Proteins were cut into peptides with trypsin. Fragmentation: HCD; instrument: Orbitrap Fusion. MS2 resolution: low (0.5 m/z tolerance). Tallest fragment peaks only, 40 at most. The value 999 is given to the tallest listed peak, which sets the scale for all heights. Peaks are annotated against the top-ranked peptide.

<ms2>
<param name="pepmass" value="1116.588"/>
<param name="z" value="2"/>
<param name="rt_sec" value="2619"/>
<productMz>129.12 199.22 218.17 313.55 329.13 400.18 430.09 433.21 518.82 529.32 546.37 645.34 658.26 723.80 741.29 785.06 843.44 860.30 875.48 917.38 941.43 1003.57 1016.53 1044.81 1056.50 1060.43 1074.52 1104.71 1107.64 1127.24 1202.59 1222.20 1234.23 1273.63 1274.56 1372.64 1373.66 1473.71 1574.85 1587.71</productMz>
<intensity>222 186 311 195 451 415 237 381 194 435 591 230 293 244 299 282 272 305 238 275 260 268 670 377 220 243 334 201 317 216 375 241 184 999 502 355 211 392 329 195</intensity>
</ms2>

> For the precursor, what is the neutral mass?
2231.161 Da. Working: subtract the proton mass 1.00728 from the m/z, then multiply by 2.

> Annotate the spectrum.
mz,ion
218.17,y2 +AK
433.21,y4 +SQ
546.37,y5 +L
645.34,y6 +V
875.48,y8 +ET
1003.57,y9 +K
1074.52,y10 +A
1202.59,y11 +Q
1273.63,y12 +A
1372.64,y13 +V
1473.71,y14 +T
1574.85,y15 +T
917.38,y17^2 +EE
1016.53,y19^2 +QA
1060.43,y20^2 +S
329.13,b3 +LSQ
400.18,b4 +A
529.32,b5 +E
658.26,b6 +E
860.30,b8 +TT
1587.71,b15
129.12,y1-H2O
1056.50,y10-H2O
741.29,b7-H2O
941.43,b9-H2O
843.44,b8-NH3 or y16-H2O^2
1107.64,parent-H2O^2
1274.56,y12+i
1373.66,y13+i

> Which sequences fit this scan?
LSQAEETTVAQAKETVLSQAK - confident, 99%

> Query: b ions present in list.
b3, b4, b5, b6, b8 and b15.